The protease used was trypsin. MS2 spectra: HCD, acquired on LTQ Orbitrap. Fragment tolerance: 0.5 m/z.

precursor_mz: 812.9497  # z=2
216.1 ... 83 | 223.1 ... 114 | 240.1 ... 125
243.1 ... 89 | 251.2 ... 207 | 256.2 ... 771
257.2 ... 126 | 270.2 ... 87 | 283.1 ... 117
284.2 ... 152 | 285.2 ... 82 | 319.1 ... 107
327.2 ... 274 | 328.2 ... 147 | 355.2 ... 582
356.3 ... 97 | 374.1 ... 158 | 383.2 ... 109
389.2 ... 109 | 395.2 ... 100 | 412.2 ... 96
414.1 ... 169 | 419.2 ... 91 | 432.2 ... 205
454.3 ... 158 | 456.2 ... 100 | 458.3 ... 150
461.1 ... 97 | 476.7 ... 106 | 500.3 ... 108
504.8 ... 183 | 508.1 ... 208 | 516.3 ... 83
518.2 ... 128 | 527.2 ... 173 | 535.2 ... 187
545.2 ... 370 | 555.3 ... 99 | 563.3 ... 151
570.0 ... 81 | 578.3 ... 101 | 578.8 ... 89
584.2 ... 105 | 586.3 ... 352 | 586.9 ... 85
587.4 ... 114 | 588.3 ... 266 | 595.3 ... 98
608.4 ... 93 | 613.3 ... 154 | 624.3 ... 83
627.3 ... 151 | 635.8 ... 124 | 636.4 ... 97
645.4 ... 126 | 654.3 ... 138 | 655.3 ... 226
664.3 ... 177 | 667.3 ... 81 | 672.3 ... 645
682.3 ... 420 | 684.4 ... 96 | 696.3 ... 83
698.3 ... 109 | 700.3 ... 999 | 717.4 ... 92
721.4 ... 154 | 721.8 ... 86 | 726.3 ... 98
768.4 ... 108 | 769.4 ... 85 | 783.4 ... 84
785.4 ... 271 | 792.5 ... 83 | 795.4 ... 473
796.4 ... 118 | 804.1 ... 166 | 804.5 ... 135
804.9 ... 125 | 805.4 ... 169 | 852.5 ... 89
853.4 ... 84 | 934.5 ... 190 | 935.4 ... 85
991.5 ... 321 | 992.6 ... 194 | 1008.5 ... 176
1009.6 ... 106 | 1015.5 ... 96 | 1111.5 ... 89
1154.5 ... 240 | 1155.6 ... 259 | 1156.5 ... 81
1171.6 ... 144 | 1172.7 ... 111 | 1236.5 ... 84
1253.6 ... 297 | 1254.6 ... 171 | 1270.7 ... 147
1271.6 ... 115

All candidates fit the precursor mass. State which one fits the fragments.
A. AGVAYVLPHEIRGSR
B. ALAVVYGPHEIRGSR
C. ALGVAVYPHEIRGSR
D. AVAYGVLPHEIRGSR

Answer B: ALAVVYGPHEIRGSR.

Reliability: 0.99
Assigned peaks:
* 319.1 = y3
* 588.3 = y5
* 717.4 = y6
* 1008.5 = y9
* 1171.6 = y10
* 586.3 = y10^2+
* 1270.7 = y11
* 256.2 = b3
* 355.2 = b4
* 454.3 = b5
* 682.3 = b13^2+
* 700.3 = y6-NH3
* 991.5 = y9-NH3
* 327.2 = a4
* 804.1 = prec-H2O^2+
* 356.3 = b4 M+1
* 992.6 = y9-NH3 M+1
* 1009.6 = y9 M+1
* 1172.7 = y10 M+1
* 1271.6 = y11 M+1